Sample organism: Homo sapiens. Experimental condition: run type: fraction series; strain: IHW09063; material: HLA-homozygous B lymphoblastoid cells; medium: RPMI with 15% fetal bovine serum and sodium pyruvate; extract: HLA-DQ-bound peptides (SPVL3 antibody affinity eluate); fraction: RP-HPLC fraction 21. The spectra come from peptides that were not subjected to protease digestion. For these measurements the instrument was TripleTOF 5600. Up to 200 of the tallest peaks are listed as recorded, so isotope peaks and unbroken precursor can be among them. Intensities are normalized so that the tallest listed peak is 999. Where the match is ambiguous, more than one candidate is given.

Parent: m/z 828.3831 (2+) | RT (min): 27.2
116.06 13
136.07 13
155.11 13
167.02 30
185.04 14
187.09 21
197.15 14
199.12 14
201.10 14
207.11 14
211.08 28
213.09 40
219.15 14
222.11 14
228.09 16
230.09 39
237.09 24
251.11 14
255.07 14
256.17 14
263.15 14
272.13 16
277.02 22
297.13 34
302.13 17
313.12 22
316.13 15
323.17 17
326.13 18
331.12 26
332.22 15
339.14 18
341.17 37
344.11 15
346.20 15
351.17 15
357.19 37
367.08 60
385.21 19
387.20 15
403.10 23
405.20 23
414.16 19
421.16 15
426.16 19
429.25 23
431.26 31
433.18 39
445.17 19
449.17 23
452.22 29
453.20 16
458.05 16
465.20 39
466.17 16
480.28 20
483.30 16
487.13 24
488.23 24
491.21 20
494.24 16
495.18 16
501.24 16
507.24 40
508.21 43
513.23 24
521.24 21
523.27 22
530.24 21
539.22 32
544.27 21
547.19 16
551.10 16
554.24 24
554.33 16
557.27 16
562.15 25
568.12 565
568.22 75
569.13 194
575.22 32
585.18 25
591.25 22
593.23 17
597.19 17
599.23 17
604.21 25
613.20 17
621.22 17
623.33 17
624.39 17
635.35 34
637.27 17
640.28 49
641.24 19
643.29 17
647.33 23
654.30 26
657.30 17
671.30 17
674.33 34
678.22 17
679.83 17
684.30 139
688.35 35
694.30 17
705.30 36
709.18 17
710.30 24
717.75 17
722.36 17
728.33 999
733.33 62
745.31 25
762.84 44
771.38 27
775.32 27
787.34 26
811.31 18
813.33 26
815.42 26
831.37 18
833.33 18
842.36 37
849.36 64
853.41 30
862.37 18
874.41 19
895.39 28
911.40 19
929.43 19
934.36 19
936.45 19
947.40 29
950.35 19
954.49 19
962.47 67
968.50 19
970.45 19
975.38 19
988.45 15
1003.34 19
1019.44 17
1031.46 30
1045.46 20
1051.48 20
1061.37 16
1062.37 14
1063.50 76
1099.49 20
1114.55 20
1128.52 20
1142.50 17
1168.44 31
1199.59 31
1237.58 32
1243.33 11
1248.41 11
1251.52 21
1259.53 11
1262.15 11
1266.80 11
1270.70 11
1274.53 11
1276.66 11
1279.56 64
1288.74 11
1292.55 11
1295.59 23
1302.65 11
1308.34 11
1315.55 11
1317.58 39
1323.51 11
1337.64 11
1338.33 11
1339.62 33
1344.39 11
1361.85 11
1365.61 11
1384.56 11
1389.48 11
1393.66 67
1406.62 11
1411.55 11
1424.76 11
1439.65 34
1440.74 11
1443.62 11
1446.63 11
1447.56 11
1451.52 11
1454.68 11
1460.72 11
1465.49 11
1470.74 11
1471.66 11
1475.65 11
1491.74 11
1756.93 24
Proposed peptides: {"DPDKTYELTTDNML": "90%"}
PTMs: none | Precursor error: +7.3 ppm | Share of listed intensity explained: 11% | Bonds covered: 9 of 13 | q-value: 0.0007 | Observed mass: 1654.752 Da | Order taken from the database: D1-P2, D3-T5, T10-D11
Assignments:
  136.07 Imm-Y
  213.09 b2
  263.15 y2
  523.27 b9-H2O++
  557.27 b5
  640.28 b11++
  694.30 y6
  722.36 y12++
  762.84 b13++
  831.37 b7-H2O
  849.36 b7
  936.45 y8
  962.47 b8
  1045.46 b9-H2O
  1063.50 b9
  1099.49 y9
  1279.56 b11
  1365.61 a12
  1393.66 b12
  1443.62 y12